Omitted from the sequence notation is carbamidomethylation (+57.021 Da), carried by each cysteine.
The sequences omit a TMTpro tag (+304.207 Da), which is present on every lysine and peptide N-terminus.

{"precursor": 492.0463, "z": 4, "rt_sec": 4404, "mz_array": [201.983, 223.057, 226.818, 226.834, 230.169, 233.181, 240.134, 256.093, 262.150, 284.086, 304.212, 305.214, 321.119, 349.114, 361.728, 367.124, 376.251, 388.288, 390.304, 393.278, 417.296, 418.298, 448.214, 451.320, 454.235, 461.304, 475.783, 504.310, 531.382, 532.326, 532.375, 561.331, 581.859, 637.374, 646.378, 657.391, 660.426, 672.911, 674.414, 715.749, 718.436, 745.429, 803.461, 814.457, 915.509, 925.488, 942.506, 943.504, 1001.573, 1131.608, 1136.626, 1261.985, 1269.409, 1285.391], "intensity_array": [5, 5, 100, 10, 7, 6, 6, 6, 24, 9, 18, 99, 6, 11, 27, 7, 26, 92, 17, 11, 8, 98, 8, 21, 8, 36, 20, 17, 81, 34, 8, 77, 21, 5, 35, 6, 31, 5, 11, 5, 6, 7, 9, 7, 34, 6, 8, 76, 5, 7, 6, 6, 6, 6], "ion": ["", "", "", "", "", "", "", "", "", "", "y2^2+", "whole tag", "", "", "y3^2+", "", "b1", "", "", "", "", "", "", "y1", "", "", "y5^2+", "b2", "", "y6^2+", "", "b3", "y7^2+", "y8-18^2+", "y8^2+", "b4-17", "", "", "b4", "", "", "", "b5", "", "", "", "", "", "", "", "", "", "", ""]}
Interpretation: AQGIEVLLDDRK (confident)
Modified residues: only the fixed ones
Calculated monoisotopic mass: 1964.1552 Da
Error: +0.5 ppm
Matched intensity: 35%
Bonds covered: 10 of 11
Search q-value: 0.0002
Observed mass: 1964.156 Da
Order taken from the database: L8-D9

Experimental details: Proteins were digested with trypsin. Mass spectrometer used: Orbitrap Fusion Lumos.